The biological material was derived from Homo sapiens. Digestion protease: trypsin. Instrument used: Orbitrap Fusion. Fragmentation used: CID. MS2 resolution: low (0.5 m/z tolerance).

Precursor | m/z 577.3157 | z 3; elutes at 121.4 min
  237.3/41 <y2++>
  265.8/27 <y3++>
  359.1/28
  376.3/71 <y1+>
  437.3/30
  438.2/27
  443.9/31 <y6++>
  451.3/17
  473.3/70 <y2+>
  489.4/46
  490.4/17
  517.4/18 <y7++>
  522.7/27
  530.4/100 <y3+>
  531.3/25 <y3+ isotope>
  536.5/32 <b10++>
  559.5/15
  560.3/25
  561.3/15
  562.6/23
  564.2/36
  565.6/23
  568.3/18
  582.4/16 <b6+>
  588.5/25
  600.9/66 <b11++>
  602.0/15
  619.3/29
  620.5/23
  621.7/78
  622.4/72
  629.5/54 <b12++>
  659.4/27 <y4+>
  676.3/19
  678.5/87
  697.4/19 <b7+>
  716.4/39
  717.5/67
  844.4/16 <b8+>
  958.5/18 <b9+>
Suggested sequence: ISAPNVDFNLEGPK[TMT6plex]
Confidence: 99%
Mods: a TMT 6/10/11-plex tag on K14
Precursor mass error: +0.2 ppm
Cleavages seen: 8 of 13
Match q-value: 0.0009
Species: Homo sapiens